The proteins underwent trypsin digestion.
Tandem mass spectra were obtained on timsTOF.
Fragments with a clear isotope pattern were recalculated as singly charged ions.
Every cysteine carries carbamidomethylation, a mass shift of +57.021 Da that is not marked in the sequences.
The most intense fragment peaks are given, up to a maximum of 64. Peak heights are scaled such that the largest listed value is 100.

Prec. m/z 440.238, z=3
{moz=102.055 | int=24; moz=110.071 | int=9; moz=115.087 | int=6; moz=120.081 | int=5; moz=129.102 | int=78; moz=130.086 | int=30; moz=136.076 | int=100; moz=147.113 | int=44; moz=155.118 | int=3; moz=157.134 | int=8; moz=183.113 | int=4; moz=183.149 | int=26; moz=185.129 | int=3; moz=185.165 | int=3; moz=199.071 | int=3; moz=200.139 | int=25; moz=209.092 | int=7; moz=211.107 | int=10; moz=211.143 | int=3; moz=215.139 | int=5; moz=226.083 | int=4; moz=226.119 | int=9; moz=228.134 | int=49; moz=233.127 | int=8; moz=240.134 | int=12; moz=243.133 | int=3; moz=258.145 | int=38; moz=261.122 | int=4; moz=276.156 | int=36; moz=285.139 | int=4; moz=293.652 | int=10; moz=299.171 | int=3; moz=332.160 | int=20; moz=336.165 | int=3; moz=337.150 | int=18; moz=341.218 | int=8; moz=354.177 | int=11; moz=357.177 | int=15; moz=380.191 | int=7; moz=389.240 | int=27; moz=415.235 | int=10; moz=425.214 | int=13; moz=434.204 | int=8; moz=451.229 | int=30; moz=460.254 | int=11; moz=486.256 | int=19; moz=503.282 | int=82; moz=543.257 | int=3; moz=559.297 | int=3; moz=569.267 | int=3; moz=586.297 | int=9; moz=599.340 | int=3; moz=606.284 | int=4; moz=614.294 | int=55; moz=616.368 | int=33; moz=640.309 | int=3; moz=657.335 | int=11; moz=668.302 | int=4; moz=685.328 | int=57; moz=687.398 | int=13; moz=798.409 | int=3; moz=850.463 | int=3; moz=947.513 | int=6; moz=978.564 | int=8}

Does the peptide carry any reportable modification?
No.

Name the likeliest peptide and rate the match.
ENKPYALNLEK (confidence 0.99)

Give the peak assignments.
147.113 = y1; 276.156 = y2; 389.240 = y3; 503.282 = y4; 616.368 = y5; 687.398 = y6; 850.463 = y7; 947.513 = y8; 129.102 = y1-H2O; 130.086 = y1-NH3; 258.145 = y2-H2O; 486.256 = y4-NH3; 599.340 = y5-NH3; 226.083 = b2-H2O; 354.177 = b3-H2O; 451.229 = b4-H2O; 226.119 = b4-H2O²⁺; 614.294 = b5-H2O; 685.328 = b6-H2O; 798.409 = b7-H2O; 102.055 = a1; 157.134 = int. AL-CO; 185.129 = int. AL; 200.139 = int. LN-CO; 215.139 = int. LE-CO; 228.134 = int. LN; 233.127 = int. PY-CO; 243.133 = int. LE; 261.122 = int. PY; 299.171 = int. ALN; 332.160 = int. PYA; 341.218 = int. LNL; 357.177 = int. NLE; 460.254 = int. KPYA; 136.076 = imm. Y

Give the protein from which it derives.
Secretogranin-2 (Scg2, Q03517), residues 133 to 143.

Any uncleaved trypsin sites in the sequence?
No.

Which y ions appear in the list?
y1, y2, y3, y4, y5, y6, y7 and y8.